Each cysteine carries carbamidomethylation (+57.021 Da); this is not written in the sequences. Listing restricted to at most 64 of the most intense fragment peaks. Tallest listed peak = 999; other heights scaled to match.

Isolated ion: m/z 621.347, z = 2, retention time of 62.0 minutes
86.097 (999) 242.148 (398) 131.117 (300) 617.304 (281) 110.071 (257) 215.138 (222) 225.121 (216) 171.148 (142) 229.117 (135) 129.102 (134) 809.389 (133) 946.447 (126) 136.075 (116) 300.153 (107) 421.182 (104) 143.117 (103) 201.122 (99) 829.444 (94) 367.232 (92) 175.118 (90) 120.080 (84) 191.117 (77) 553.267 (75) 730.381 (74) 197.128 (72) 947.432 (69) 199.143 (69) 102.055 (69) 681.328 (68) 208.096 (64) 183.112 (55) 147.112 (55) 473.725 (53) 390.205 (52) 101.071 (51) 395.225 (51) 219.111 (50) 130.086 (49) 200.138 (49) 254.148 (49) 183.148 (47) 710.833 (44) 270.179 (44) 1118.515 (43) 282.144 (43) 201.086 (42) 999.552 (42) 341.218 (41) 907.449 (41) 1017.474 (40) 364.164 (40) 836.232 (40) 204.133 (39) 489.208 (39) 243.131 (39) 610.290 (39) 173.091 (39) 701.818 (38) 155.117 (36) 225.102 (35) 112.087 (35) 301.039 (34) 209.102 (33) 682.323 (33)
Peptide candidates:
1. EIGIVLPVGCGK, very high, 99%
Chemical formula: C55H96N14O16S; Share of listed intensity explained: 45%; Bonds covered: 9 of 11; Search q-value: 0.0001; Protein: Putative helicase (NITMOv2_3787, A0A0K2GGT4); Residues: 38-49; Precursor neutral mass: 1240.679 Da; Order taken from the database: E1-I2, P7-V8
What each peak is:
- Imm-L/I, 86.10
- y6, 617.30
- a2, 215.14
- b2-H2O, 225.12
- y1-H2O, 129.10
- b3, 300.15
- y4, 421.18
- y8, 829.44
- int LPVG, 367.23
- y7, 730.38
- a1, 102.06
- y1, 147.11
- b4-H2O, 395.23
- y1-NH3, 130.09
- int PVG, 254.15
- int GIV, 270.18
- b3-H2O, 282.14
- y10, 999.55
- y3, 364.16
- y2, 204.13
- b2, 243.13

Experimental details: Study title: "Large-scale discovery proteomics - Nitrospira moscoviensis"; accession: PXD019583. organism=Nitrospira moscoviensis. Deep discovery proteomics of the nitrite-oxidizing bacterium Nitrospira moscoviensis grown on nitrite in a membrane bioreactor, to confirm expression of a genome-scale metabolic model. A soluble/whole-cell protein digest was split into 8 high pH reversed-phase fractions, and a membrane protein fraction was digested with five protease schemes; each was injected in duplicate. Sample details: run type: fraction series; strain: M-1; genome: NZ_CP011801.1; material: cells; medium: NOB mineral salts medium with nitrite; setting: membrane bioreactor, steady state; extract: soluble protein fraction, high pH reversed-phase fractionated; fraction: high pH fraction 4. enzyme=trypsin. Acquisition instrument: Q Exactive.